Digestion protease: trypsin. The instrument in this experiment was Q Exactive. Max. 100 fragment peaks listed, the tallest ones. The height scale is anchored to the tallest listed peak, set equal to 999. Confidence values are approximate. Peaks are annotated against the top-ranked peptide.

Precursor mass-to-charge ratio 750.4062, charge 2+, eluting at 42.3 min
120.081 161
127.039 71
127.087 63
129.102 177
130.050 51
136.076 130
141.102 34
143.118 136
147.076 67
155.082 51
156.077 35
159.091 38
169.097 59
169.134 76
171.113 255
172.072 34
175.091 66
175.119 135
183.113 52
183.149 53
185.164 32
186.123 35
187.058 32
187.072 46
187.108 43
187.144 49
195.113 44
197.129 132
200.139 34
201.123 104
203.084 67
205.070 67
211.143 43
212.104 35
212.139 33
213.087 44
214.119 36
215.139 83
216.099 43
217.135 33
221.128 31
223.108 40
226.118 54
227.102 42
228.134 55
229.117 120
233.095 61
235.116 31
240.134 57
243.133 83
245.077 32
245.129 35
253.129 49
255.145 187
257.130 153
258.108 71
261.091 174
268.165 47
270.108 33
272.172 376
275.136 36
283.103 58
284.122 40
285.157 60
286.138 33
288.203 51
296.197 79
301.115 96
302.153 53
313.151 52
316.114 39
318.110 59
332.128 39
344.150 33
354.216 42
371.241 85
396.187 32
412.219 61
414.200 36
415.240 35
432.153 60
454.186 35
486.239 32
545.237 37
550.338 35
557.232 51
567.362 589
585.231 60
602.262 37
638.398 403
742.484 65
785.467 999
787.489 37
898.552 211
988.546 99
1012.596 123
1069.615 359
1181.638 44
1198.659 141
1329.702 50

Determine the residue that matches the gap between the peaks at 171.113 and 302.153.
Peak-to-peak difference 131.040; matches methionine (M), residue mass 131.040.

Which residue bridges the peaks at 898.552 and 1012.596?
The gap is 114.044, which matches asparagine (N), residue mass 114.043.

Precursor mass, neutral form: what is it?
In daltons, 1498.798, from (m/z − 1.00728) × 2.

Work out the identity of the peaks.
[(120.081, "immonium F"), (141.102, "int AP-CO"), (143.118, "a2"), (169.097, "int AP"), (169.134, "int PV-CO"), (171.113, "b2"), (172.072, "int GN"), (175.091, "int AM-CO"), (175.119, "y1"), (187.072, "int EG"), (197.129, "int PV"), (200.139, "int NI-CO"), (203.084, "int AM"), (228.134, "int NI"), (233.095, "int ME-CO"), (255.145, "y2-NH3"), (261.091, "int ME"), (268.165, "int APV"), (272.172, "y2"), (283.103, "int EGN-H2O"), (285.157, "int GNI"), (296.197, "int PVV"), (301.115, "int EGN"), (302.153, "b3"), (318.110, "int MEG"), (332.128, "int AME"), (354.216, "y3-NH3"), (371.241, "y3"), (414.200, "int EGNI"), (432.153, "int MEGN"), (550.338, "y5-NH3"), (567.362, "y5"), (585.231, "b6-NH3"), (602.262, "b6"), (638.398, "y6"), (785.467, "y7"), (898.552, "y8"), (1012.596, "y9"), (1069.615, "y10"), (1181.638, "y11-NH3"), (1198.659, "y11"), (1329.702, "y12")]

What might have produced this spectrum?
VAMEGNIFAPVVPR - very strong, 99%

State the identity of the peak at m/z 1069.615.
Ion y10 is the peak at m/z 1069.615: the last 10 residues (GNIFAPVVPR), charge 1+.

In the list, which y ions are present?
y1, y2, y3, y5, y6, y7, y8, y9, y10, y11 and y12.

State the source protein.
non-chaperonin molecular chaperone ATPase (AA0117_g8627, A0A177DPM7, Alternaria alternata), residues 408 to 421; it is shared, with other genes numbering 2.

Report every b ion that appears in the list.
b2, b3 and b6.